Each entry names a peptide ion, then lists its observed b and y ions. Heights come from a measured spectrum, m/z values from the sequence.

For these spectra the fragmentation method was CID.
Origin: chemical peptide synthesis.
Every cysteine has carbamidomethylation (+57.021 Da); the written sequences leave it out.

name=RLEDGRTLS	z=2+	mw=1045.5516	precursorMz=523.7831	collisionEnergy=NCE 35
mz, int, Ion
270.192, 20, b2
364.196, 80, b6^2
399.235, 80, b3
414.720, 80, b7^2
445.733, 30, y8^2
471.262, 180, b8^2
476.283, 10, y4
514.262, 1000, b4
533.304, 520, y5
571.283, 10, b5
648.331, 70, y6
777.374, 20, y7
890.458, 40, y8

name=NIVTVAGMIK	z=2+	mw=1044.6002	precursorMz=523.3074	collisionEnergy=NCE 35
mz, int, Ion
228.134, 220, b2
260.197, 30, y2
327.203, 160, b3
360.210, 20, y7^2
391.237, 20, y3
409.744, 50, y8^2
428.250, 50, b4
448.259, 90, y4
466.286, 30, y9^2
519.296, 10, y5
598.356, 60, b6
618.364, 60, y6
655.377, 20, b7
719.412, 320, y7
786.418, 50, b8
818.480, 1000, y8
899.502, 50, b9

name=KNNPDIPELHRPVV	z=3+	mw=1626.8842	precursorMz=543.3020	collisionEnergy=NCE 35
mz, int, Ion
227.624, 60, b4^2
243.145, 20, b2
285.138, 30, b5^2
304.187, 120, y5^2
314.207, 70, y3
341.680, 60, b6^2
357.188, 50, b3
360.729, 250, y6^2
390.206, 20, b7^2
425.251, 60, y7^2
454.241, 140, b4
454.727, 90, b8^2
470.309, 270, y4
473.777, 700, y8^2
511.269, 210, b9^2
530.319, 1000, y9^2
569.268, 690, b5
579.799, 40, b10^2
587.833, 30, y10^2
607.367, 280, y5
636.359, 290, y11^2
657.849, 70, b11^2
682.352, 280, b6
693.380, 180, y12^2
706.376, 30, b12^2
720.452, 160, y6
750.402, 760, y13^2
755.910, 230, b13^2
779.405, 10, b7
849.494, 70, y7
908.447, 130, b8
946.547, 170, y8
1021.531, 40, b9
1059.631, 20, y9

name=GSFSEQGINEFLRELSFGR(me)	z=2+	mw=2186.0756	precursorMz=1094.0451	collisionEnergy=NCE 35
mz, int, Ion
379.161, 20, b4
393.224, 100, y3
480.257, 140, y4
508.204, 10, b5
569.822, 30, y9^2
593.341, 270, y5
634.343, 20, y10^2
636.262, 20, b6
691.365, 80, y11^2
693.284, 30, b7
722.383, 270, y6
733.357, 40, b13^2
747.907, 40, y12^2
776.418, 190, y13^2
806.368, 90, b8
840.447, 1000, y14^2
854.420, 70, b15^2
878.484, 90, y7
904.968, 110, y15^2
920.411, 50, b9
948.484, 250, y16^2
971.471, 40, b17^2
991.568, 90, y8
999.981, 30, b18^2
1022.018, 360, y17^2
1049.453, 170, b10
1065.534, 230, y18^2
1138.637, 330, y9
1196.522, 50, b11
1267.679, 50, y10
1309.606, 50, b12
1381.722, 50, y11
1465.707, 200, b13
1494.806, 10, y12
1551.828, 10, y13
1594.750, 420, b14
1679.886, 80, y14
1707.834, 280, b15
1794.866, 70, b16
1941.934, 50, b17
1998.956, 390, b18

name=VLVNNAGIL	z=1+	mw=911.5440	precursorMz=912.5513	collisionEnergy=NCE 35
mz, int, Ion
487.287, 51, y5
540.314, 77, b5
601.330, 154, y6
611.351, 179, b6
668.373, 154, b7
700.399, 128, y7
781.457, 1000, b8
813.483, 26, y8

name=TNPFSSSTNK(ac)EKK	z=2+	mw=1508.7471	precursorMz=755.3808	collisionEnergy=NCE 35
mz, int, Ion
275.208, 20, y2
525.775, 20, y9^2
574.356, 10, y4
599.309, 20, y10^2
647.836, 1000, y11^2
688.399, 20, y5
704.857, 40, y12^2
789.446, 30, y6
876.479, 60, y7
963.511, 80, y8
1050.543, 130, y9
1197.611, 30, y10
1235.554, 20, b11
1294.664, 90, y11
1363.649, 10, b12

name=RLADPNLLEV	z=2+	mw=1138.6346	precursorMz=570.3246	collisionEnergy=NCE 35
mz, int, Ion
247.129, 50, y2
360.213, 40, y3
390.722, 50, b7^2
447.264, 180, b8^2
456.257, 40, b4
511.785, 1000, b9^2
667.352, 20, b6
684.393, 20, y6
780.436, 140, b7
893.520, 240, b8
1022.563, 30, b9

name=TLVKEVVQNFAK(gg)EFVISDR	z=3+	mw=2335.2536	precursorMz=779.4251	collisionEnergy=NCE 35
mz, int, Ion
290.146, 50, y2
314.207, 70, b3
368.703, 10, y6^2
377.178, 410, y3
385.245, 10, b7^2
442.302, 30, b4
449.274, 20, b8^2
490.262, 650, y4
506.295, 50, b9^2
554.293, 280, y8^2
571.345, 130, b5
579.830, 150, b10^2
589.330, 590, y5
589.812, 360, y9^2
615.348, 30, b11^2
663.346, 180, y10^2
670.413, 330, b6
720.367, 130, y11^2
736.399, 1000, y6
769.482, 310, b7
784.397, 30, y12^2
800.938, 90, b13^2
833.931, 110, y13^2
865.441, 820, y7
874.473, 160, b14^2
883.465, 110, y14^2
897.540, 210, b8
924.007, 210, b15^2
947.987, 180, y15^2
980.549, 250, b16^2
1011.583, 310, b9
1024.065, 40, b17^2
1061.568, 270, y17^2
1081.578, 110, b18^2
1107.579, 280, y8
1118.110, 20, y18^2
1158.652, 150, b10
1178.616, 250, y9
1229.689, 160, b11
1325.685, 40, y10
1439.728, 30, y11
1471.827, 10, b12